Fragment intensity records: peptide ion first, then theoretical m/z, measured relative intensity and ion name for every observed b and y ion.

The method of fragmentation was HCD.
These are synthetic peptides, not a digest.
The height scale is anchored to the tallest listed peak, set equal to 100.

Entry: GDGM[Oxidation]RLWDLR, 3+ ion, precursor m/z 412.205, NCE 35
m=173.06 h=13 "b_2"
m=175.12 h=18 "y_1"
m=230.08 h=1 "b_3"
m=267.11 h=3 "b_5^2+"
m=288.20 h=100 "y_2"
m=403.23 h=27 "y_3"
m=429.75 h=6 "y_6^2+"
m=503.27 h=5 "y_7^2+"
m=531.78 h=21 "y_8^2+"
m=533.21 h=2 "b_5"
m=589.31 h=16 "y_4"
m=646.30 h=1 "b_6"
m=702.39 h=4 "y_5"

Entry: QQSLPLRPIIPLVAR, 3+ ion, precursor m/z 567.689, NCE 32
m=175.12 h=5 "y_1"
m=246.16 h=1 "y_2"
m=257.12 h=3 "b_2"
m=278.18 h=10 "y_5^2+"
m=334.73 h=1 "y_6^2+"
m=344.16 h=1 "b_3"
m=345.22 h=3 "y_3"
m=439.79 h=1 "y_8^2+"
m=458.31 h=3 "y_4"
m=517.85 h=3 "y_9^2+"
m=555.36 h=30 "y_5"
m=574.39 h=2 "y_10^2+"
m=622.91 h=100 "y_11^2+"
m=668.45 h=2 "y_6"
m=679.46 h=10 "y_12^2+"
m=722.97 h=58 "y_13^2+"
m=781.53 h=1 "y_7"
m=787.00 h=7 "y_14^2+"
m=878.58 h=10 "y_8"
m=1146.70 h=1 "b_10"

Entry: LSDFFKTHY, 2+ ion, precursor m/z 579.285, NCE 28
m=182.08 h=13 "y_1"
m=201.12 h=30 "b_2"
m=316.15 h=26 "b_3"
m=319.14 h=18 "y_2"
m=348.18 h=1 "y_5^2+"
m=420.19 h=18 "y_3"
m=421.71 h=20 "y_6^2+"
m=463.22 h=6 "b_4"
m=479.23 h=48 "y_7^2+"
m=488.75 h=25 "b_8^2+"
m=522.74 h=100 "y_8^2+"
m=548.28 h=25 "y_4"
m=610.29 h=3 "b_5"
m=695.35 h=38 "y_5"
m=738.38 h=1 "b_6"
m=839.43 h=5 "b_7"
m=842.42 h=22 "y_6"
m=957.45 h=36 "y_7"
m=976.49 h=5 "b_8"
m=1044.48 h=31 "y_8"

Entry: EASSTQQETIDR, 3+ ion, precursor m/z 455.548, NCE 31
m=175.12 h=69 "y_1"
m=290.15 h=54 "y_2"
m=403.23 h=41 "y_3"
m=504.28 h=100 "y_4"
m=633.32 h=37 "y_5"
m=761.38 h=16 "y_6"

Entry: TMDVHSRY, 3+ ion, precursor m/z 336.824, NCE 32
m=182.08 h=6 "y_1"
m=281.64 h=93 "y_4^2+"
m=331.17 h=17 "y_5^2+"
m=338.18 h=9 "y_2"
m=388.69 h=12 "y_6^2+"
m=425.21 h=100 "y_3"
m=454.21 h=2 "y_7^2+"
m=562.27 h=89 "y_4"
m=661.34 h=26 "y_5"
m=776.37 h=31 "y_6"

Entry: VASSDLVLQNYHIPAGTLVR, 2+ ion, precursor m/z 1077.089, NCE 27
m=175.12 h=9 "y_1"
m=460.20 h=4 "b_5"
m=573.29 h=12 "b_6"
m=672.36 h=9 "b_7"
m=713.43 h=100 "y_7"
m=741.41 h=8 "y_13^2+"
m=785.44 h=6 "b_8"
m=826.51 h=15 "y_8"
m=847.49 h=8 "y_15^2+"
m=963.57 h=16 "y_9"
m=1027.54 h=4 "b_10"
m=1027.56 h=4 "y_19^2+"
m=1126.64 h=8 "y_10"
m=1190.61 h=4 "b_11"
m=1240.68 h=14 "y_11"
m=1327.66 h=15 "b_12"
m=1368.74 h=15 "y_12"
m=1440.75 h=30 "b_13"
m=1481.82 h=15 "y_13"

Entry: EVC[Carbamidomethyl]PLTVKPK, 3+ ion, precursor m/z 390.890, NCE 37
m=147.11 h=19 "y_1"
m=229.12 h=3 "b_2"
m=244.17 h=100 "y_2"
m=372.26 h=32 "y_3"
m=389.15 h=5 "b_3"
m=391.76 h=9 "y_7^2+"
m=471.33 h=11 "y_4"
m=471.78 h=2 "y_8^2+"
m=572.38 h=44 "y_5"
m=685.46 h=23 "y_6"
m=782.51 h=5 "y_7"

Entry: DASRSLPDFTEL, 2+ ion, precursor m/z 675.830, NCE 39
m=132.10 h=17 "y_1"
m=187.07 h=5 "b_2"
m=261.14 h=2 "y_2"
m=274.10 h=1 "b_3"
m=315.66 h=1 "b_6^2+"
m=362.19 h=2 "y_3"
m=364.19 h=1 "b_7^2+"
m=421.70 h=1 "b_8^2+"
m=430.20 h=13 "b_4"
m=509.26 h=1 "y_4"
m=517.24 h=18 "b_5"
m=545.76 h=1 "b_10^2+"
m=630.32 h=44 "b_6"
m=721.34 h=1 "y_6"
m=727.37 h=9 "b_7"
m=842.40 h=100 "b_8"
m=989.47 h=11 "b_9"
m=1090.52 h=4 "b_10"
m=1164.59 h=1 "y_10"
m=1219.56 h=2 "b_11"